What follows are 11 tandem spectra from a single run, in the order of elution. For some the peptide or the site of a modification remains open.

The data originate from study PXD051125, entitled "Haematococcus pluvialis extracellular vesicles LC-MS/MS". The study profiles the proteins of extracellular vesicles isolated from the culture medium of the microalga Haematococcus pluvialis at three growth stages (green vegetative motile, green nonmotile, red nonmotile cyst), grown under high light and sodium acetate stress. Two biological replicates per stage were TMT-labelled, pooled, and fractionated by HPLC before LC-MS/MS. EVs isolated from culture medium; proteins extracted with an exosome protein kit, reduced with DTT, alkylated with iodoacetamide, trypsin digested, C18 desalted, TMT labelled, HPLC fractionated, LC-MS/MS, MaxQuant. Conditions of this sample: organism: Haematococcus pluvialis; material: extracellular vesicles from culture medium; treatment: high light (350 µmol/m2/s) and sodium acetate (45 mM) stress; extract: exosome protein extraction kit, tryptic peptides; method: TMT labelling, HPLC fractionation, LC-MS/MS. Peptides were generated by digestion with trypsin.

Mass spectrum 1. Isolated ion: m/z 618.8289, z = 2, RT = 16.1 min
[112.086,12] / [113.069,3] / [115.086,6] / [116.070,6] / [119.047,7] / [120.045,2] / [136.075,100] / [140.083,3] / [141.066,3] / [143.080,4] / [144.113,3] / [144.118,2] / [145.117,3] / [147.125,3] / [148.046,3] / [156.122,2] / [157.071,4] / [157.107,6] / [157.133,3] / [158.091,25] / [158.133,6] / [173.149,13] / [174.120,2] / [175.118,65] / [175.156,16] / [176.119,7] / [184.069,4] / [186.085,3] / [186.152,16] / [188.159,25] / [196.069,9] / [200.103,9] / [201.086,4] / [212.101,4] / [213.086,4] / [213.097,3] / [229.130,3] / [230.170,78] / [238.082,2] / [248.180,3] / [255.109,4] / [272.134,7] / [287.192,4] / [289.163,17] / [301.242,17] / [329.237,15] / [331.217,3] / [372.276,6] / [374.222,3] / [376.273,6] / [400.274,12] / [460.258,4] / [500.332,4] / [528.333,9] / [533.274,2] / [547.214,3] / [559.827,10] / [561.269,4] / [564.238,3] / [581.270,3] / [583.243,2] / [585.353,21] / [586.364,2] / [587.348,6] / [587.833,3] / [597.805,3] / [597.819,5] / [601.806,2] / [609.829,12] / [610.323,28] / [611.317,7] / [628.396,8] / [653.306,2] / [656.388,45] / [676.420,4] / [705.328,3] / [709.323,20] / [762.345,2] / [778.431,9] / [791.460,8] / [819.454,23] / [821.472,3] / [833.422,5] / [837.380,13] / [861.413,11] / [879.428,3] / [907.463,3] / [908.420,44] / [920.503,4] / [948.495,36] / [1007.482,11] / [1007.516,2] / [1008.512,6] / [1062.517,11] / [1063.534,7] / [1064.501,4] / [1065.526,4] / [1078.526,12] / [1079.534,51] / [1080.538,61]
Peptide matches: {"[TMT6plex]-VAQGAYENR": "99%"}
Cleavages seen: 8 of 8
Fragment ions: y1 175.118 | y2 289.163 | y4 581.270 | y6 709.323 | y7 837.380 | y8 908.420 | b1 329.237 | b2 400.274 | b3 528.333 | b4 585.353 | b5 656.388 | b6 819.454 | b7 948.495 | y1-H2O 157.107 | y1-NH3 158.091 | y2-NH3 272.134 | y4-NH3 564.238 | a1 301.242 | a2 372.276 | a3 500.332 | a5 628.396 | a6 791.460 | a7 920.503 | internal-QG 186.085 | internal-AQ 200.103 | imm(R-NH3) 112.086 | imm(Y) 136.075 | whole tag 230.170

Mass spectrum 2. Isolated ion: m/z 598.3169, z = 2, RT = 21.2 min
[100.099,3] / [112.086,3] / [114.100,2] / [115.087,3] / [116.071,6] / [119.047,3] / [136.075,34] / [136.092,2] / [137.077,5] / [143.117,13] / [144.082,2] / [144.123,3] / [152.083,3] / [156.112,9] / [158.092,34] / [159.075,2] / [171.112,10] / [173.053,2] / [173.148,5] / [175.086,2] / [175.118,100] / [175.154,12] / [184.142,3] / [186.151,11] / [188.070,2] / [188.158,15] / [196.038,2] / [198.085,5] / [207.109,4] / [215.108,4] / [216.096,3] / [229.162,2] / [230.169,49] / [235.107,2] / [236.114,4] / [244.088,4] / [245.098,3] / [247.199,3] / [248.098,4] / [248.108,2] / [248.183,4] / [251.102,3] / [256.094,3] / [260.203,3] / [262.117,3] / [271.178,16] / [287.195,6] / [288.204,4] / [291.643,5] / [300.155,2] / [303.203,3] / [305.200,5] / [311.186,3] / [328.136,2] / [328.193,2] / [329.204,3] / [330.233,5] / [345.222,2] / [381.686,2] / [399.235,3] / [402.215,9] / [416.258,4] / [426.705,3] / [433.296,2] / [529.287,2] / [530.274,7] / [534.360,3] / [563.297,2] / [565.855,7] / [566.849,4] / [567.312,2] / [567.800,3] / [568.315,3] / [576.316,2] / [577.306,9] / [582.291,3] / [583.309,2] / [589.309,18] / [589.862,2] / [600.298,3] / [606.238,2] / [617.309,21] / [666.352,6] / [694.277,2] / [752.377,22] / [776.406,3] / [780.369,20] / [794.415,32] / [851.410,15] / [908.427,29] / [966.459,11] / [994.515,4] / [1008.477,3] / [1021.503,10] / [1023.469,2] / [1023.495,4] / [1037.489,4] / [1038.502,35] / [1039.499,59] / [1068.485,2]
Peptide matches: {"[TMT6plex]-GDQSYAGLR": "99%"}
Cleavages seen: 8 of 8
Fragment ions: y1 175.118 | y2 288.204 | y3 345.222 | y4 416.258 | y6 666.352 | y7 794.415 | b1 287.195 | b2 402.215 | b3 530.274 | b4 617.309 | b5 780.369 | b6 851.410 | b7 908.427 | b8 1021.503 | y1-NH3 158.092 | y2-NH3 271.178 | y3-NH3 328.193 | y4-NH3 399.235 | y7-H2O 776.406 | a5 752.377 | p-H2O^2+ 589.309 | internal-GL-CO 143.117 | internal-GL 171.112 | internal-QS-H2O 198.085 | internal-QS 216.096 | internal-YA 235.107 | internal-SY 251.102 | imm(R-NH3) 112.086 | imm(Y) 136.075 | whole tag 230.169 | imm(Y) M+1 137.077

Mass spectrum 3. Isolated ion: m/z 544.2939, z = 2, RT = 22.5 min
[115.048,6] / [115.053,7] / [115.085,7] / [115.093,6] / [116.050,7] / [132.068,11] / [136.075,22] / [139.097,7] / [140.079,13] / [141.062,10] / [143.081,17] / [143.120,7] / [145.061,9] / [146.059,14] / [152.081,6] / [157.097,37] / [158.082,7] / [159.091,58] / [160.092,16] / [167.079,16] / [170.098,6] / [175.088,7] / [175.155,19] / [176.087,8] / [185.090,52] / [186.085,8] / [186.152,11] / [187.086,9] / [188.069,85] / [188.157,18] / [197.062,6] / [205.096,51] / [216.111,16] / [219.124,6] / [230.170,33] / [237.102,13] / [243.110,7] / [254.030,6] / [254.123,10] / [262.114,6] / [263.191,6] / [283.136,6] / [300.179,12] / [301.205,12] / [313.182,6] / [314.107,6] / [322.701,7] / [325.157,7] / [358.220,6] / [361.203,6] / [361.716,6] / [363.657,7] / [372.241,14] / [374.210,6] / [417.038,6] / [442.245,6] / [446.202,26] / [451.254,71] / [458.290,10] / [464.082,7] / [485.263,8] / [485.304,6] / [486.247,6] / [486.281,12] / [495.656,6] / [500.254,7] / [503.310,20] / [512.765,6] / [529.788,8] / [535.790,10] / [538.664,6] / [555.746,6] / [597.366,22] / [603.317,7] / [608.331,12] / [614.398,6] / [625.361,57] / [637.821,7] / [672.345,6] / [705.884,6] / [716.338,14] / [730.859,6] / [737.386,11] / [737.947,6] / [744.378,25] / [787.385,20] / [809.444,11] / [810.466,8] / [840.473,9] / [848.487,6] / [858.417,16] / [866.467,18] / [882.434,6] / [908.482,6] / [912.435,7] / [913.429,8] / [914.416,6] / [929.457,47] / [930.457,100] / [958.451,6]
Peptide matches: {"[TMT6plex]-AANRPSGW": "98%"}
Cleavages seen: 6 of 7
Fragment ions: y1 205.096 | y2 262.114 | y4 446.202 | y6 716.338 | y7 787.385 | b1 301.205 | b2 372.241 | b3 486.281 | b7^2+ 442.245 | y1-H2O 187.086 | b4-NH3 625.361 | b4-NH3^2+ 313.182 | b6-NH3 809.444 | b7-NH3 866.467 | a3 458.290 | imm(W) 159.091 | whole tag 230.170 | imm(W) M+1 160.092

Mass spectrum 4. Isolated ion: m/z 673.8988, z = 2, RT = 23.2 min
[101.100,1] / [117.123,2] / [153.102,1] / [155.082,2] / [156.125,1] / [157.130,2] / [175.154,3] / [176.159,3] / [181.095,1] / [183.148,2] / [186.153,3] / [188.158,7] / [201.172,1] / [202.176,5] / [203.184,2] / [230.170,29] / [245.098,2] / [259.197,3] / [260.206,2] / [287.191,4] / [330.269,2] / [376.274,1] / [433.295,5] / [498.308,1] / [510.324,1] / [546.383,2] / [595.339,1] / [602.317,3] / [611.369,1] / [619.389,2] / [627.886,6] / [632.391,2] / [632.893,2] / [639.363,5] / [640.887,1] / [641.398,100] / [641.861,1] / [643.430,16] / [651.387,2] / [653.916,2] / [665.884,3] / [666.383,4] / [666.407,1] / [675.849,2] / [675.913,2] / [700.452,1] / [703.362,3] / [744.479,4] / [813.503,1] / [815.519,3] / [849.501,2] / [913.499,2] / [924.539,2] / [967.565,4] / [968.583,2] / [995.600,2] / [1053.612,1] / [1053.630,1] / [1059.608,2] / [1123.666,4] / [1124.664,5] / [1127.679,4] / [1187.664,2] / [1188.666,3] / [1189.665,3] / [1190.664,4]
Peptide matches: {"[TMT6plex]-GPM[Oxidation]ATPIGK[TMT6plex] selected as M+1": "99%"}
Cleavages seen: 7 of 8
Fragment ions: y1 376.274 | y2 433.295 | y3 546.383 | y4 643.430 | y5 744.479 | y6 815.519 | y8 1059.608 | b1 287.191 | b4 602.317 | b5 703.362 | b7 913.499 | y8-CH4SO 995.600 | b5-CH4SO 639.363 | b7-CH4SO 849.501 | a1 259.197 | p-CH4SO^2+ 641.398 | whole tag 230.170

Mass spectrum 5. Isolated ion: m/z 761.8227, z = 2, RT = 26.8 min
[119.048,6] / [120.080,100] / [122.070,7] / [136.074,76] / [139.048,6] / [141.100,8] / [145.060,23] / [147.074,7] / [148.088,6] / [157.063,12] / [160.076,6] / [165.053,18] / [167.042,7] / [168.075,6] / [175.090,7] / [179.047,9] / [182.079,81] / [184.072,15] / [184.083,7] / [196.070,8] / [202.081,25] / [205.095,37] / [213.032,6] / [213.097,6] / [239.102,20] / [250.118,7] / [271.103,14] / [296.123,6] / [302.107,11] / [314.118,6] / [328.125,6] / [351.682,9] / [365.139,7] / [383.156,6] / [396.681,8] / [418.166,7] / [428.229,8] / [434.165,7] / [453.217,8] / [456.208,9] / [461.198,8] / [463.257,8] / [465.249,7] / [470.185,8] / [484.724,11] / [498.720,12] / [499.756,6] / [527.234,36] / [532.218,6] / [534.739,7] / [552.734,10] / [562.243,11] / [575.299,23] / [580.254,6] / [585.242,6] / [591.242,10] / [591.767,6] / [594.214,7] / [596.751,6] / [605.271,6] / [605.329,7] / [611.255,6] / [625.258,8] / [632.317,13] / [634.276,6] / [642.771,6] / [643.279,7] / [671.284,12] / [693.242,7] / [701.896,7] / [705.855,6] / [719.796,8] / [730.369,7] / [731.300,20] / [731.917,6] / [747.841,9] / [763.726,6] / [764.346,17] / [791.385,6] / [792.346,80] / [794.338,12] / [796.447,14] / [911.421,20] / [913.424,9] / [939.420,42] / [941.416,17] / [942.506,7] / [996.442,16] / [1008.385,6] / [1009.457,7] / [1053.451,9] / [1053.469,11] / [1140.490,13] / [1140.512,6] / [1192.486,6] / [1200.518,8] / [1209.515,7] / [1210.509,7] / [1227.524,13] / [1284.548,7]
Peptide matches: {"[TMT6plex]-GSSGGGC[Carbamidomethyl]FGGSSGGY": "99%"}
Cleavages seen: 10 of 14
Fragment ions: y1 182.079 | y2 239.102 | y3 296.123 | y4 383.156 | y5 470.185 | y8 731.300 | b5 575.299 | b6 632.317 | b7 792.346 | b8 939.420 | b9 996.442 | b10 1053.469 | b11 1140.490 | b12 1227.524 | b13 1284.548 | y4-H2O 365.139 | b12-H2O 1209.515 | a8 911.421 | internal-SG 145.060 | internal-SGG-H2O 184.072 | internal-SGG 202.081 | internal-FG 205.095 | imm(F) 120.080 | imm(Y) 136.074 | b12-H2O M+1 1210.509

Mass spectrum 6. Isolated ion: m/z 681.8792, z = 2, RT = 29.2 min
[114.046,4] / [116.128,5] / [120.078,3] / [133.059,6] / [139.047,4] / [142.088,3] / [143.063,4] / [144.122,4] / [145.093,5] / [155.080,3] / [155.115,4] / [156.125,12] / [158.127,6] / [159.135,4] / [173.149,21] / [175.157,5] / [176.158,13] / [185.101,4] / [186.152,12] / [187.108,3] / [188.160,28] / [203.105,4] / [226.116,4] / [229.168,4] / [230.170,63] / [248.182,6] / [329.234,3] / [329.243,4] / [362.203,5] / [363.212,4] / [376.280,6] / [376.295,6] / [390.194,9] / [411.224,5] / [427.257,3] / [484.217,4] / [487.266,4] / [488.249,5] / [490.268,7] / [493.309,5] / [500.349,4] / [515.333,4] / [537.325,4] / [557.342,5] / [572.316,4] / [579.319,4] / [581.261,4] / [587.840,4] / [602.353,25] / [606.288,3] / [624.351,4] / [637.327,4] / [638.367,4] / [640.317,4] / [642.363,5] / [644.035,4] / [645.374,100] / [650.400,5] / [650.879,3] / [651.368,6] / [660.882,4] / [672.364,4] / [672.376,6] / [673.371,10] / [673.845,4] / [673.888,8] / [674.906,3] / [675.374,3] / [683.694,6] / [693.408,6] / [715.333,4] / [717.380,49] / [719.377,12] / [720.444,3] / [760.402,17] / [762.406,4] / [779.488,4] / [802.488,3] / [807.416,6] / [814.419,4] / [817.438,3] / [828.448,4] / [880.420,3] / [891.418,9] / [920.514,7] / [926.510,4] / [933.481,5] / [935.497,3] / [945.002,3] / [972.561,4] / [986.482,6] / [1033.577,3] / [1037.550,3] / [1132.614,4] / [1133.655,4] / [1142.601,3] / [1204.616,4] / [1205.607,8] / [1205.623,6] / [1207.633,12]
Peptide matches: {"[TMT6plex]-C[Carbamidomethyl]VLDPGDK[TMT6plex] selected as M+1": "85%", "something unlisted": "15%"}
Cleavages seen: 5 of 7
Fragment ions: y1 376.280 | y4 645.374 | y5 760.402 | y7 972.561 | b1 390.194 | b3 602.353 | b4 717.380 | b5 814.419 | b7 986.482 | a1 362.203 | p-H2O^2+ 672.376 | whole tag 230.170

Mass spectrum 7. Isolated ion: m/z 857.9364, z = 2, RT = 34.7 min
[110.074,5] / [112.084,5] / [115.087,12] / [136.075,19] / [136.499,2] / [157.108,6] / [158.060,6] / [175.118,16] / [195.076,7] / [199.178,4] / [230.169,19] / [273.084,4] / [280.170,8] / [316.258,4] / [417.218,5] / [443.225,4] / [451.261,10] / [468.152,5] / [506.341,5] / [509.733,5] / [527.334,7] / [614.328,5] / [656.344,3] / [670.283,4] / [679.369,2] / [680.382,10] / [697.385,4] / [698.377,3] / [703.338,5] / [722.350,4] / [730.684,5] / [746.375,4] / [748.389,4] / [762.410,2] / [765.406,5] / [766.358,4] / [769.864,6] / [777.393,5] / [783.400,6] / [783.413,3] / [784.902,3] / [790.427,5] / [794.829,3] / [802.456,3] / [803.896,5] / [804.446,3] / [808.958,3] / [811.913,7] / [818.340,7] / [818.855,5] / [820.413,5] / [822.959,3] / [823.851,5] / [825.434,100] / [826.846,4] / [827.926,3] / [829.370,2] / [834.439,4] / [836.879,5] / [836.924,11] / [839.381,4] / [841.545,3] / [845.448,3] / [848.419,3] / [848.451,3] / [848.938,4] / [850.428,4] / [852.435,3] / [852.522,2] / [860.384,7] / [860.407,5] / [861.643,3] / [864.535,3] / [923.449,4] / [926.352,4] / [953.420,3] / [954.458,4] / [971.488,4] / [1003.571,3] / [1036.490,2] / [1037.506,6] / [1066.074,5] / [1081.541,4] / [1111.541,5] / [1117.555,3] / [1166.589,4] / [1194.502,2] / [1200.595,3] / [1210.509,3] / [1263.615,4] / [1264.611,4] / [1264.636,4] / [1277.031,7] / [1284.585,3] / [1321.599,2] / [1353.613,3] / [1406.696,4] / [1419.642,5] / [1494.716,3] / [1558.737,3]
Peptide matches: {"[TMT6plex]-LSGM[Oxidation]QASDIDIYR selected as M+1": "25%", "something unlisted": "75%"}
Fragment ions: y1 175.118 | y3 451.261 | y5 679.369 | y11 1284.585 | b5 762.410 | b10 1263.615 | y1-H2O 157.108 | y12-H2O 1353.613 | b8-CH4SO 971.488 | p-CH4SO^2+ 825.434 | p-H2O^2+ 848.419 | p-NH3^2+ 848.938 | imm(Y) 136.075 | whole tag 230.169 | b10 M+1 1264.611

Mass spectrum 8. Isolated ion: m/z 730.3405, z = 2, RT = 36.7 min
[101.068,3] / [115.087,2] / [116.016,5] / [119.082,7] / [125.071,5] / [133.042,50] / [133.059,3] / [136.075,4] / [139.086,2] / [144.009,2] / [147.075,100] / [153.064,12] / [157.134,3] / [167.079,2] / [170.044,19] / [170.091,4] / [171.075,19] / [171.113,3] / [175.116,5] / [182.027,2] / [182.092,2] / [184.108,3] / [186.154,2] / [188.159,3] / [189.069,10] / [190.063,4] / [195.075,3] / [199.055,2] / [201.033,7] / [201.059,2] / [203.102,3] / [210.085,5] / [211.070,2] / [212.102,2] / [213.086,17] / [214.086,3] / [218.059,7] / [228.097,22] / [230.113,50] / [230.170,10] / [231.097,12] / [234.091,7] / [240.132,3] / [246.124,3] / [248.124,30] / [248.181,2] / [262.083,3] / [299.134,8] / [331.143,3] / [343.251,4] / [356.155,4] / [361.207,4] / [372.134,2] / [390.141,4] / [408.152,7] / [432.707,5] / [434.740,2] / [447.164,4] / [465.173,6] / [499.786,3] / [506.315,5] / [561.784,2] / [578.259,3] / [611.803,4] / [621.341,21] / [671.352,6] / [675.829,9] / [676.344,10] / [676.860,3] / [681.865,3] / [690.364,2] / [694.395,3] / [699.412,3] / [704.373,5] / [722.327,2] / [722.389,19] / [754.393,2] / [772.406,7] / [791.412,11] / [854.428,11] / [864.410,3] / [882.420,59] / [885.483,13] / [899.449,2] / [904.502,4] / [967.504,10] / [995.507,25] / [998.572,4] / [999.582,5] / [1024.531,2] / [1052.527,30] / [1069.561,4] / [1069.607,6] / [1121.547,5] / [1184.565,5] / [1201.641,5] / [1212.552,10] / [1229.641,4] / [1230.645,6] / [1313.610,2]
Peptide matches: {"[TMT6plex]-IYDTC[Carbamidomethyl]IGC[Carbamidomethyl]TQ": "99%"}
Cleavages seen: 9 of 9
Fragment ions: y1 147.075 | y2 248.124 | y3 408.152 | y4 465.173 | y5 578.259 | b1 343.251 | b2 506.315 | b3 621.341 | b4 722.389 | b5 882.420 | b6 995.507 | b7 1052.527 | b8 1212.552 | b9 1313.610 | y2-H2O 230.113 | y2-NH3 231.097 | y3-H2O 390.141 | y4-H2O 447.164 | b4-H2O 704.373 | b5-H2O 864.410 | a4 694.395 | a5 854.428 | a6 967.504 | a7 1024.531 | a8 1184.565 | internal-IG 171.113 | internal-GC[Carbamidomethyl]-CO 190.063 | internal-GC[Carbamidomethyl] 218.059 | internal-TC[Carbamidomethyl]-CO 234.091 | internal-TC[Carbamidomethyl] 262.083 | internal-C[Carbamidomethyl]IG 331.143 | imm(C(cam)) 133.042 | imm(Y) 136.075 | whole tag 230.170

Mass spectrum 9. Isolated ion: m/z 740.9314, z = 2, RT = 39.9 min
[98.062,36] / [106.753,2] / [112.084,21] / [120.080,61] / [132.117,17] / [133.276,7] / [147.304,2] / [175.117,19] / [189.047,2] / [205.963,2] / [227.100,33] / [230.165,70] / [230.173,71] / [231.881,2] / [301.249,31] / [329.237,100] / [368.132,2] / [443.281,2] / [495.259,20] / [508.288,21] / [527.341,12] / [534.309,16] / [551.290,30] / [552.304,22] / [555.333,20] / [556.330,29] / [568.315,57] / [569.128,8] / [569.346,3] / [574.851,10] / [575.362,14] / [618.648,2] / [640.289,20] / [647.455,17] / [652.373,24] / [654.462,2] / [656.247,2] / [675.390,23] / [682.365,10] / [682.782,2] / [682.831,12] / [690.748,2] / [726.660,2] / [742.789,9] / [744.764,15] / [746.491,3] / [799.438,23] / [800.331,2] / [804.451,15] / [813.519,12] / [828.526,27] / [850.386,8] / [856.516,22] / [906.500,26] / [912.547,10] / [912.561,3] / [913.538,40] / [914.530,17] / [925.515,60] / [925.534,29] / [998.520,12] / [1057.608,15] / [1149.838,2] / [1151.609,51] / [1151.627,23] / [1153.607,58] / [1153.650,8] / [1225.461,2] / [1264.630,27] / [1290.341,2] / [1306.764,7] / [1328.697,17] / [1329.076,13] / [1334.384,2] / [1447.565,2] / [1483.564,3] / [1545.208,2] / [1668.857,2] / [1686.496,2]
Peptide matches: no confident match

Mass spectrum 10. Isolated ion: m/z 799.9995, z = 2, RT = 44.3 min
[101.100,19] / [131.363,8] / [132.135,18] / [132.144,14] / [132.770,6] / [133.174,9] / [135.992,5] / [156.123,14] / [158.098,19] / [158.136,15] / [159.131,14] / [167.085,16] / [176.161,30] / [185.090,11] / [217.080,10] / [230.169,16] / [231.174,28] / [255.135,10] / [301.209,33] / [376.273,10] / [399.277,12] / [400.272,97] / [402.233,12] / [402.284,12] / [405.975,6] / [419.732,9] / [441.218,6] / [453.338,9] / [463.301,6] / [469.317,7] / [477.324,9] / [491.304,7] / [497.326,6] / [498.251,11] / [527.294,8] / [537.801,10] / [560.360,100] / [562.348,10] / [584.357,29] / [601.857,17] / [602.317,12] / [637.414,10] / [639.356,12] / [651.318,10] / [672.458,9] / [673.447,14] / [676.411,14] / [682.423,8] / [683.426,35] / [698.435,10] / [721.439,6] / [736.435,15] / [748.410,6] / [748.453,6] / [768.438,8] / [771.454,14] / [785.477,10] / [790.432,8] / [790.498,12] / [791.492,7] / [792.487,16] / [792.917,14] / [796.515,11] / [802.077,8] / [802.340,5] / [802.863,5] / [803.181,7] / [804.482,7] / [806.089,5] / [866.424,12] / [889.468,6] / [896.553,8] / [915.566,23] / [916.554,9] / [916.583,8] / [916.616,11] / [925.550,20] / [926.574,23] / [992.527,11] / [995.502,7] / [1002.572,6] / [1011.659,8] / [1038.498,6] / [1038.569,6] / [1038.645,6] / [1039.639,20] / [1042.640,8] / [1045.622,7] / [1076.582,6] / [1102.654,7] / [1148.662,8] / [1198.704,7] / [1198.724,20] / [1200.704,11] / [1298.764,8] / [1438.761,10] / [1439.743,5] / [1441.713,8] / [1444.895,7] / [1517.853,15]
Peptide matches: {"[TMT6plex]-AVPSVLEIPSK[TMT6plex] selected as M+1": "99%"}
Cleavages seen: 10 of 10
Fragment ions: y1 376.273 | y2 463.301 | y3 560.360 | y4 673.447 | y6 915.566 | y9 1198.724 | b1 301.209 | b2 400.272 | b3 497.326 | b4 584.357 | b5 683.426 | b6 796.515 | b7 925.550 | b8 1038.645 | p-H2O^2+ 790.498 | whole tag 230.169 | b8 M+1 1039.639

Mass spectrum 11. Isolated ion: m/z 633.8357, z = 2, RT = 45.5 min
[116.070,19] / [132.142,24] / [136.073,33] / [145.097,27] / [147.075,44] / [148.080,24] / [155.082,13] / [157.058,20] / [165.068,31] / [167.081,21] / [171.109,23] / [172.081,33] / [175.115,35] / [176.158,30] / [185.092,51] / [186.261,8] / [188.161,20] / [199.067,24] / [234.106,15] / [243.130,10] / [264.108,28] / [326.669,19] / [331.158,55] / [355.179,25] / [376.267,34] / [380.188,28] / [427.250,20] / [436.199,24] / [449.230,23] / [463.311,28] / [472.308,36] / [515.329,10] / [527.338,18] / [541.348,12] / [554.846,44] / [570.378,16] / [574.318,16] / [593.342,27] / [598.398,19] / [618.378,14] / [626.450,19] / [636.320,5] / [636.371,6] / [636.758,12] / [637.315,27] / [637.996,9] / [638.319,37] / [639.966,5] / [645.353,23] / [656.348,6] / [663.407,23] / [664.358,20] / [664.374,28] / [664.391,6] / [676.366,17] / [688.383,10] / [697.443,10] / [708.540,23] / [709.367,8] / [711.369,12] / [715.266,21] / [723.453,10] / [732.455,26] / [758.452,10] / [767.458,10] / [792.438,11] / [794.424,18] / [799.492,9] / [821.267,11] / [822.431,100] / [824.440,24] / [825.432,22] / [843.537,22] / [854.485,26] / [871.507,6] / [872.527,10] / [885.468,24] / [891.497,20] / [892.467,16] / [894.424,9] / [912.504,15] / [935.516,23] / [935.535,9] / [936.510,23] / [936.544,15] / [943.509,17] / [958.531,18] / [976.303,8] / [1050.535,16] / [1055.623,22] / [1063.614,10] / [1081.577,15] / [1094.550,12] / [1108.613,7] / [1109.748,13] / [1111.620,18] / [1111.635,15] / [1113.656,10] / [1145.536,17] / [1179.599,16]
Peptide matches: {"[TMT6plex]-NM[Oxidation]FALLPSQ selected as M+1": "40%", "something unlisted": "60%"}
Fragment ions: y1 147.075 | y2 234.106 | y3 331.158 | b3 638.319 | b5 822.431 | b6 935.516 | b3-CH4SO 574.318 | b4-CH4SO 645.353